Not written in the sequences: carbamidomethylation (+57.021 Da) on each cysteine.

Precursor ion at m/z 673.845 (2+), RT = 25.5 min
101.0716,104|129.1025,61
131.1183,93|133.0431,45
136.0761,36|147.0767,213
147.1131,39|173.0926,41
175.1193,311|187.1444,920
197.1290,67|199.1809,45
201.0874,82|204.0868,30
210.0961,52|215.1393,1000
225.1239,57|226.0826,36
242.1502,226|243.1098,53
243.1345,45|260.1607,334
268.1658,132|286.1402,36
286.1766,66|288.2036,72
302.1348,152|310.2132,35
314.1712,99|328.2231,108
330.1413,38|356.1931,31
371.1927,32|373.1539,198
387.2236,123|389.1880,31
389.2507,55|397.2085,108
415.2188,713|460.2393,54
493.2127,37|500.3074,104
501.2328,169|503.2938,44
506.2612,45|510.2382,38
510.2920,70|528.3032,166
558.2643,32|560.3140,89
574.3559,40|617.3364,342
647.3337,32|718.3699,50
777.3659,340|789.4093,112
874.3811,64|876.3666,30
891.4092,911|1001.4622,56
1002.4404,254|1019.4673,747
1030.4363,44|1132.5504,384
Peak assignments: 175.1193 (y1), 288.2036 (y2), 389.2507 (y3), 503.2938 (y4), 560.3140 (y5), 617.3364 (y6), 777.3659 (y7), 389.1880 (y7(2+)), 891.4092 (y8), 1019.4673 (y9), 510.2382 (y9(2+)), 1132.5504 (y10), 215.1393 (b2), 328.2231 (b3), 874.3811 (y8-NH3), 1001.4622 (y9-H2O), 1002.4404 (y9-NH3), 501.2328 (y9-H2O(2+)), 558.2643 (y10-NH3(2+)), 197.1290 (b2-H2O), 310.2132 (b3-H2O), 187.1444 (a2), 242.1502 (internal IQ), 243.1098 (internal QN), 330.1413 (internal GGNT), 356.1931 (internal IQN), 101.0716 (immonium Q), 133.0431 (immonium C(cam))
Candidate: TLIQNCGGNTIR (high)
PTMs: only the fixed ones; Chemical formula: C54H95N19O19S; Calculated monoisotopic mass: 1345.6772 Da; Matched intensity: 65%; Bonds covered: 10 of 11; Precursor neutral mass: 1345.675 Da; Residues the ladder does not order: T1-L2

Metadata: The proteins were cleaved with trypsin. Spectra from Q Exactive HF.